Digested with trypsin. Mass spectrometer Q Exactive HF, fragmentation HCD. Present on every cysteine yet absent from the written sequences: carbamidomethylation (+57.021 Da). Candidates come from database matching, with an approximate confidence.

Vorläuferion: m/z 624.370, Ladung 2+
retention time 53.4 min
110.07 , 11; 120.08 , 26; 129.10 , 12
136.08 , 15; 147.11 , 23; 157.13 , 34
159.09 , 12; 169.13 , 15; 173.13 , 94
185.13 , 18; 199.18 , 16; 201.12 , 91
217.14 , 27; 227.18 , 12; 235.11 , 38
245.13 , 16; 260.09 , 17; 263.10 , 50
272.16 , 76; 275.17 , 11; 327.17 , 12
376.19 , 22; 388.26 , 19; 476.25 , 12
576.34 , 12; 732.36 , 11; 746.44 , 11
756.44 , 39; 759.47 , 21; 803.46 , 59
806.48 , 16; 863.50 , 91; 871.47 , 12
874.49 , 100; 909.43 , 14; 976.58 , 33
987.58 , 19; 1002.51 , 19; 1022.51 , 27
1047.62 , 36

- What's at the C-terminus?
  The residue is lysine (K).

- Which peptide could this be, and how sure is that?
  SLALGGTFIIQK (confident)

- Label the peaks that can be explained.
  147.11 → y1 +K
275.17 → y2 +Q
388.26 → y3 +I
806.48 → y7
863.50 → y8 +G
976.58 → y9 +L
1047.62 → y10 +A
201.12 → b2 +SL
272.16 → b3 +A
129.10 → y1-H2O
173.13 → a2
157.13 → int LA-CO
185.13 → int LA
199.18 → int II-CO
227.18 → int II
120.08 → imm(F)
Probable second peptide in the scan: DFLAGGISAAISK (2+, m/z 625.34): b2 263.10, b3 376.19, y6 576.34, y8 746.44, y9 803.46, y10 874.49, y11 987.58